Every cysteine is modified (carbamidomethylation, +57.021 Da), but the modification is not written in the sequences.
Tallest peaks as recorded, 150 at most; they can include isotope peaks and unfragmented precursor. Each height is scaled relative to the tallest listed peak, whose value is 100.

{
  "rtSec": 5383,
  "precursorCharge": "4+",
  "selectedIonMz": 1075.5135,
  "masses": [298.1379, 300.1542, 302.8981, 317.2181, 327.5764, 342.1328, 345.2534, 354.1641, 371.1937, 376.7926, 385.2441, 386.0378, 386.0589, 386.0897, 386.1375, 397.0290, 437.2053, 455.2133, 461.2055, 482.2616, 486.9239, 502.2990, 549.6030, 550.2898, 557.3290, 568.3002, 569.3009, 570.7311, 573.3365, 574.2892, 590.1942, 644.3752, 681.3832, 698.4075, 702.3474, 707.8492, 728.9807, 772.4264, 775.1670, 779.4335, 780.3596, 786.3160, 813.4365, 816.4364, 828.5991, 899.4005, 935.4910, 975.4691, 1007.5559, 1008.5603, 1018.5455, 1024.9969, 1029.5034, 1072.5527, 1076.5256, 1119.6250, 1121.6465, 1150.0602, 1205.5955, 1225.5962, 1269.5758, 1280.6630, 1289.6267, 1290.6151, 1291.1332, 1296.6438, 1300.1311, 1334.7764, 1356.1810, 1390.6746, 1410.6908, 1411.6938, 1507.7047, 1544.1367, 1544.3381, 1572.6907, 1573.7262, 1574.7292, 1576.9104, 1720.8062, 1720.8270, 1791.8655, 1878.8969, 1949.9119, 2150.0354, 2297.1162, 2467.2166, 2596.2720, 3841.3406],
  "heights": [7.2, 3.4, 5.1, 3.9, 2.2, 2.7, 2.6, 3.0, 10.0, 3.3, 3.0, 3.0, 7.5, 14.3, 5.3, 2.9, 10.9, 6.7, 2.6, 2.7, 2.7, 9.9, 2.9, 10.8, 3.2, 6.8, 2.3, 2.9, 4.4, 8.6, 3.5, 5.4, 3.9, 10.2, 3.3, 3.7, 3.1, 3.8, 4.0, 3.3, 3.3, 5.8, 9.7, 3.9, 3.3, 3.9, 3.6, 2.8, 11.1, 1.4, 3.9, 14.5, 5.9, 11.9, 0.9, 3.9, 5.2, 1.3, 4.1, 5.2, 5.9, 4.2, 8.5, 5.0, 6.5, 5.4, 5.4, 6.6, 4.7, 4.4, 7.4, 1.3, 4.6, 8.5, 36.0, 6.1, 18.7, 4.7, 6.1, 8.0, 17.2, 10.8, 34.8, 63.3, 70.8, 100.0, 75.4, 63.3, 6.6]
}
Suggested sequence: QLETLLDSEEETDSIEGLFTVASAFYNSHHYQAAGQVAK
Estimated probability: 99%
Mods: none | Calculated mass: 4298.0291 Da | Bond coverage: 24 of 38 | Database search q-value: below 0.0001
Assignments:
300.1542  internal IEG
317.2181  y3
354.1641  b3-NH3
371.1937  b3
455.2133  b4-NH3
502.2990  y5
568.3002  b5-NH3
569.3009  b5-NH3 13C
573.3365  y6
574.2892  y15+++
644.3752  y7
681.3832  b6-NH3
698.4075  b6
772.4264  y8
813.4365  b7
935.4910  y9
975.4691  y18++
1024.9969  y19++
1029.5034  b9
1072.5527  y10
1205.5955  y22++
1225.5962  y23-NH3++
1269.5758  b11-H2O
1289.6267  y24-H2O++
1296.6438  y12
1410.6908  y13
1411.6938  y13 13C
1572.6907  b14-H2O
1573.7262  y14
1574.7292  y14 13C
1720.8270  y15
1791.8655  y16
1878.8969  y17
1949.9119  y18
2150.0354  b19
2297.1162  y21
2467.2166  y23
2596.2720  y24

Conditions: Sample conditions: organism: Treponema phagedenis; material: cell pellet. The protein sample was treated with trypsin for digestion. The peptides were measured on Q Exactive.